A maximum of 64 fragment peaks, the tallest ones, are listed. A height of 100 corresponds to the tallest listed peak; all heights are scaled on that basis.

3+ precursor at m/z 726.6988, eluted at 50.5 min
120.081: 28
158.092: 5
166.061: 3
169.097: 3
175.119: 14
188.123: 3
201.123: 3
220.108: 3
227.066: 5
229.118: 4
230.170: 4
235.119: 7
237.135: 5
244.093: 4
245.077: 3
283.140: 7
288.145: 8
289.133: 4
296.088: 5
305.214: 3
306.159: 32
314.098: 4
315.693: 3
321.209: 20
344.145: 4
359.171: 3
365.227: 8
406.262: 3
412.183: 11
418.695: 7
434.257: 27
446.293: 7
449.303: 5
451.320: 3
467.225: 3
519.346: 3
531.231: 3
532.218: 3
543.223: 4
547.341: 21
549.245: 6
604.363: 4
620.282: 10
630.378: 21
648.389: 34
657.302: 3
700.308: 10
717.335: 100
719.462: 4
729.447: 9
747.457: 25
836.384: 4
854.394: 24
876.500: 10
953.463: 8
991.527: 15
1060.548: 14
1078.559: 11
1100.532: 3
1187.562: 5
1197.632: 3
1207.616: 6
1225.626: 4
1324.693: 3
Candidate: (tmtpro)-EITVEDSFVHPANEMR (prob. 99%)
Precursor mass error: -0.1 ppm; Share of listed intensity explained: 86%; Cleavages seen: 14 of 15; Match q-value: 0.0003; Observed mass: 2177.075 Da; Residues whose order the peaks leave open: N13-E14
Explained peaks: 120.08 is F immonium, 158.09 is y(1)-NH3, 169.10 is int(PA), 175.12 is y(1), 201.12 is int(TV), 227.07 is int(ED-H2O), 229.12 is int(VE), 235.12 is int(HP), 237.14 is int(VH), 244.09 is int(NE), 245.08 is int(ED), 283.14 is int(PAN), 289.13 is y(2)-NH3, 305.21 is tag ion, 306.16 is y(2), 344.15 is int(VED), 359.17 is y(6)++, 406.26 is a(1), 412.18 is int(PANE), 418.70 is y(7)-H2O++, 434.26 is b(1), 519.35 is a(2), 531.23 is y(4)-H2O, 532.22 is y(4)-NH3, 543.22 is int(PANEM), 547.34 is b(2), 549.25 is y(4), 620.28 is y(5), 630.38 is b(3)-H2O, 648.39 is b(3), 700.31 is y(6)-NH3, 717.34 is y(6), 719.46 is a(4), 729.45 is b(4)-H2O, 747.46 is b(4), 836.38 is y(7)-H2O, 854.39 is y(7), 876.50 is b(5), 953.46 is y(8), 991.53 is b(6), 1060.55 is b(7)-H2O, 1078.56 is b(7), 1100.53 is y(9), 1187.56 is y(10), 1197.63 is a(8), 1207.62 is b(8)-H2O, 1225.63 is b(8), 1324.69 is b(9)

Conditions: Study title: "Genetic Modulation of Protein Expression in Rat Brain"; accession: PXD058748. Sample source (organism): Rattus norvegicus. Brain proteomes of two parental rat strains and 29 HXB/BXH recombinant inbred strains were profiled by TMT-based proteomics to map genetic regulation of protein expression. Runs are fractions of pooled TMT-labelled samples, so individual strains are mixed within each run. The sample: material: whole brain. Protease for the digest: trypsin. Spectra from Orbitrap Fusion, fragmentation method HCD.